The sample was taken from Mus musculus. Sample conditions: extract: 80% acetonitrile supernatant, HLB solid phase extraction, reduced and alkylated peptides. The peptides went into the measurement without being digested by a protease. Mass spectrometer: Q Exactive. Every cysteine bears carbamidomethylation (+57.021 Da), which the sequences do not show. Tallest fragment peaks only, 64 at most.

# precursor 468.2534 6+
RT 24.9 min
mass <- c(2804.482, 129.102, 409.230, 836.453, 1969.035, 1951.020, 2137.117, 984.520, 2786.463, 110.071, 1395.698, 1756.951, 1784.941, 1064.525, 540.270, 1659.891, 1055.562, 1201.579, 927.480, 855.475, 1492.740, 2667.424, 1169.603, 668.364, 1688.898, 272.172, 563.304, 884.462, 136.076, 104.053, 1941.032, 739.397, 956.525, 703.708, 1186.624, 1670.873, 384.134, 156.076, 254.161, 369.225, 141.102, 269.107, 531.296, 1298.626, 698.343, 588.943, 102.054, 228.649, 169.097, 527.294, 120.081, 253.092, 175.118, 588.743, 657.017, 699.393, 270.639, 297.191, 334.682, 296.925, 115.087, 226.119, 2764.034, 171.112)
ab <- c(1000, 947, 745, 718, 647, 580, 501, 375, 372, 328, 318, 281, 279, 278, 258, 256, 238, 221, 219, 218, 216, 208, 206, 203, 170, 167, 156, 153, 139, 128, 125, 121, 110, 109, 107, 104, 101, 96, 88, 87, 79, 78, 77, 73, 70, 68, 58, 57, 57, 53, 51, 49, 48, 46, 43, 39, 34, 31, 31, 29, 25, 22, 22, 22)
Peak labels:
ion	m/z
y1	156.08
y3	409.23
y4	540.27
y4²⁺	270.64
y5	668.36
y5²⁺	334.68
y6	739.40
y7	836.45
b4²⁺	228.65
b7	855.48
b8	984.52
b9	1055.56
b10	1169.60
b14³⁺	563.30
b15	1784.94
b17	1969.04
b17³⁺	657.02
b19	2137.12
b2-NH3²⁺	120.08
b14-NH3	1670.87
b15-NH3²⁺	884.46
b17-H2O	1951.02
a8	956.53
a15	1756.95
a17	1941.03
prec	2804.48
int PA-CO	141.10
int PA	169.10
int PR	254.16
int PAK	297.19
E immonium	102.05
M immonium	104.05
H immonium	110.07
Y immonium	136.08
Top hit: VRSLRNEEANKARYPPSPAKMPRH
Match probability: 0.99
Modifications: none; Calculated monoisotopic mass: 2803.4776 Da; Explained intensity: 65%; Cleavages seen: 13 of 23; Order taken from the database: V1-L4, R5-E7, K11-Y14, P16-S17, P22-R23